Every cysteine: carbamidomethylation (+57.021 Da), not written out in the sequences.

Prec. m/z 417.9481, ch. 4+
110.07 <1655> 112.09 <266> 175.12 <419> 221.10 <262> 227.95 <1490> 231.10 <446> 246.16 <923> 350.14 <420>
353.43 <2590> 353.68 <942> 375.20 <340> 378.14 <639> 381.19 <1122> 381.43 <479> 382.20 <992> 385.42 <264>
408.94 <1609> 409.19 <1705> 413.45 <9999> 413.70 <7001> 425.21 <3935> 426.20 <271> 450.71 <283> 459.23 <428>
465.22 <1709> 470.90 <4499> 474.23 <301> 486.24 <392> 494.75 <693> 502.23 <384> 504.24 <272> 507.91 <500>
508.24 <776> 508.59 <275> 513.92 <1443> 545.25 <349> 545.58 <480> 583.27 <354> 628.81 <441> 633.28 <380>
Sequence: EEHERAQREEEAR, almost certain
Calculated mass: 1667.7612 Da
Backbone bonds with an ion: 11 of 12
Observed mass: 1667.763 Da
Residues the ladder does not order: Q7-R8
Peak identities:
413.45 precursor-H2O^4
413.70 precursor-NH3^4
470.90 y11^3
425.21 y10^3
353.43 y11^4
110.07 immonium H
513.92 y12^3
382.20 y9^3
353.68 y11^4 M+1
246.16 y2
494.75 y8^2
378.14 b3-H2O
231.10 a2
628.81 y10-NH3^2
459.23 y7^2
175.12 y1
486.24 y4-H2O
633.28 y5
583.27 b9^2
375.20 y3
450.71 y7-NH3^2
504.24 y4
112.09 immonium R-NH3

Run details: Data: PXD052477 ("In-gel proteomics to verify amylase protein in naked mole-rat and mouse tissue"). The study covers Mus musculus and Heterocephalus glaber. Protein digestion was performed with trypsin. Fragment spectra were generated by HCD and measured on Orbitrap Exploris 480.